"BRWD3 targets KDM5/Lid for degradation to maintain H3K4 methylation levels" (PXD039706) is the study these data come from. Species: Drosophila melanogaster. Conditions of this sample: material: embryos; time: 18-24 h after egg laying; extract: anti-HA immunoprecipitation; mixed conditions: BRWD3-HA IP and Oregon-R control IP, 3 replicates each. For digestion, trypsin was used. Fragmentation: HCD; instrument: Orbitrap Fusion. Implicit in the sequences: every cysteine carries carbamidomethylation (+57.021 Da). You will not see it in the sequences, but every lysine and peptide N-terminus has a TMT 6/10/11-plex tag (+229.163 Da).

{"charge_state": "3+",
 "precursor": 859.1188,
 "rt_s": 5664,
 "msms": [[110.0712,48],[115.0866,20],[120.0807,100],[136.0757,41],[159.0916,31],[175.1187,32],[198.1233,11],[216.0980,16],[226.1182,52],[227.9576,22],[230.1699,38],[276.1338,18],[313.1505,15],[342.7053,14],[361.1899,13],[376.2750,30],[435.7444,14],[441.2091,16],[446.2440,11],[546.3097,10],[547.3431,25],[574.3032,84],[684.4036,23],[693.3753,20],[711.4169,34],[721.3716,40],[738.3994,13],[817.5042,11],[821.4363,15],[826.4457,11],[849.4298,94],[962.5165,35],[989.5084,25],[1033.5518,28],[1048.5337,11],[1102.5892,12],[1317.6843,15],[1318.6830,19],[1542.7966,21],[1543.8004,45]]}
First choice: DTQFQIAPQSQIYDYILFR
Certainty: 0.99
Theoretical neutral mass: 2574.3321 Da
Intensity explained: 72%
Bond coverage: 12 of 18
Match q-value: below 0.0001
Source protein: Trailer hitch, isoform H (tral, M9PF20)
Residues: 50-68
Taxon: Drosophila melanogaster
Neutral mass: 2574.335 Da
Assignments: 120.0807 = imm(F) | 849.4298 = b5 | 574.3032 = b3 | 226.1182 = int. PQ | 136.0757 = imm(Y) | 721.3716 = b4 | 230.1699 = tag ion | 962.5165 = b6 | 711.4169 = y5 | 175.1187 = y1 | 1033.5518 = b7 | 989.5084 = y7 | 1542.7966 = y12 | 693.3753 = a4 | 1318.6830 = y10 isotope | 276.1338 = int. QF | 216.0980 = int. QS | 441.2091 = int. PQSQ | 1317.6843 = y10 | 821.4363 = a5 | 313.1505 = int. PQS | 1102.5892 = y8 | 198.1233 = int. PQ-CO | 446.2440 = b2 | 826.4457 = y6 | 546.3097 = a3